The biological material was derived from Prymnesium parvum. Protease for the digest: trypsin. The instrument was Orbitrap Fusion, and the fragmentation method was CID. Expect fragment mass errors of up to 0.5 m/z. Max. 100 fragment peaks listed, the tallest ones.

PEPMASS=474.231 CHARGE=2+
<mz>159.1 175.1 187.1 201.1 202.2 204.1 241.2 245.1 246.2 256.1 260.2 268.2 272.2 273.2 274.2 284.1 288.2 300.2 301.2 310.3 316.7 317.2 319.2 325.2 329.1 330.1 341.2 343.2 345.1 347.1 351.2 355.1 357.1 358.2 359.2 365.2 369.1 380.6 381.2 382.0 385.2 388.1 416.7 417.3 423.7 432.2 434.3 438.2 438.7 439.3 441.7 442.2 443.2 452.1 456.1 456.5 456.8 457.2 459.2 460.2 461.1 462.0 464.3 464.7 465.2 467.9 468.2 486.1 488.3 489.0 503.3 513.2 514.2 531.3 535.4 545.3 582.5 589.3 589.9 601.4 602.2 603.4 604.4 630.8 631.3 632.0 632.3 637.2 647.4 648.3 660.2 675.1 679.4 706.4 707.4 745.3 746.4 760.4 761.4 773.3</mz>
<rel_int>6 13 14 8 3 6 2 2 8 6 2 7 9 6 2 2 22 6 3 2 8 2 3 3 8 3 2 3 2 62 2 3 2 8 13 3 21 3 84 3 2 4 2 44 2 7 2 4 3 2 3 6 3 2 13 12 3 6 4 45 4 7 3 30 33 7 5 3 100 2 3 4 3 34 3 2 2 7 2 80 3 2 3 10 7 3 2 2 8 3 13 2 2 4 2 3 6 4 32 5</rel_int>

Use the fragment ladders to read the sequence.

Precursor neutral mass is 946.447 Da (m/z 474.231, charge state 2+).

Start at 19.018 (water plus a proton) and follow the y series from the C-terminus:
y1 175.1: +156.1 = R
y2 288.2: +113.1 = L/I
y3 417.3: +129.1 = E
y4 488.3: +71.0 = A
y5 601.4: +113.1 = L/I
y6 761.4: +160.0 = C(+57.02)
End of the y ladder to MH+: 186.1 = a gap that fits W, or A + D, or E + G, or S + V (order open)

b ladder (N-terminus first), start = proton (1.007):
b(n) 187.1: +186.1 = a gap that fits W, or A + D, or E + G, or S + V (order open)
b(n) 347.1: +160.0 = C(+57.02)
b(n) 460.2: +113.1 = L/I
b(n) 531.3: +71.1 = A
b(n) 660.2: +128.9 = E
b(n) 773.3: +113.1 = L/I
(MH+ - H2O) less the final b ion: 156.1 = R

From these steps alone: [gap 186.1]C(cam)LAELR. L stands for leucine or isoleucine, which have the same mass.

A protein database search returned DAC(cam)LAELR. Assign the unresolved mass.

186.1 = DA (calculated 186.064)
The peptide's calculated mass is 946.454 Da.

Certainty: almost certain, 99%
Peak annotations:
175.1  y1 +R
288.2  y2 +L
417.3  y3 +E
488.3  y4 +A
601.4  y5 +L
761.4  y6 +C(cam)
381.2  y6^2
187.1  b2 +DA
347.1  b3 +C(cam)
460.2  b4 +L
531.3  b5 +A
660.2  b6 +E
773.3  b7 +L
329.1  b3-H2O
442.2  b4-H2O
159.1  a2
319.2  a3
465.2  prec-H2O^2
461.1  b4 13C